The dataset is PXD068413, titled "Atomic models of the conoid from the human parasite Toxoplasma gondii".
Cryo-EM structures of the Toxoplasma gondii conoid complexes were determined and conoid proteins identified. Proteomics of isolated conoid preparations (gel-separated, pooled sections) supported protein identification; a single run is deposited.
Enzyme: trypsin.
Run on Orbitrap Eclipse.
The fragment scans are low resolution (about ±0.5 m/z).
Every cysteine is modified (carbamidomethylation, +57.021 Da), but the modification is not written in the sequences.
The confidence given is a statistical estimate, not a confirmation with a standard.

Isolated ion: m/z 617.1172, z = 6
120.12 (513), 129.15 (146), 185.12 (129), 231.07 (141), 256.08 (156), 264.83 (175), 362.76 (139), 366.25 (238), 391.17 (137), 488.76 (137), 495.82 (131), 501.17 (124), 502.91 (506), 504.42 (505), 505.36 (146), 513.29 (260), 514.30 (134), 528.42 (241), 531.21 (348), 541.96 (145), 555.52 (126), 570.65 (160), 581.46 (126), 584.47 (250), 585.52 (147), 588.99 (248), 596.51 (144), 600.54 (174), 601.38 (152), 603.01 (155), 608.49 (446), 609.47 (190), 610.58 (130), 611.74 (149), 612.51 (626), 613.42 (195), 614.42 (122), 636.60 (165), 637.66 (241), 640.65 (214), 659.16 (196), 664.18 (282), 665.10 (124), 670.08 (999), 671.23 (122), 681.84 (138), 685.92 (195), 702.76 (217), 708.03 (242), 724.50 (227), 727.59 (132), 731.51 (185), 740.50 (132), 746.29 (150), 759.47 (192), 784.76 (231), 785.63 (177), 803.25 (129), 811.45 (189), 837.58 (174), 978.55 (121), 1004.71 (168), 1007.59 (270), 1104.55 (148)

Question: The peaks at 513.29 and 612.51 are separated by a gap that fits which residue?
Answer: The match is valine (V): gap 99.22, residue mass 99.07.

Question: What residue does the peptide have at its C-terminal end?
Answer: Arginine (R)

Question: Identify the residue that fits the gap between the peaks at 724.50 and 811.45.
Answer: The separation is 86.95, consistent with serine (S) at residue mass 87.03.

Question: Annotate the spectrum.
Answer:
  670.08 y18³⁺
  612.51 b5
  120.12 Imm-F
  504.42 y9²⁺
  608.49 y16³⁺
  1007.59 y9
  513.29 b4
  528.42 y4
  724.50 y6
  613.42 b5+i
  759.47 b6
  811.45 y7
  264.83 y4²⁺
  1104.55 b9
  362.76 y6²⁺
  391.17 y3

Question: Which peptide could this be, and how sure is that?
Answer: FLHDVFDDDNEDDNPSNTKQESKPVSPVHTDR [0.99]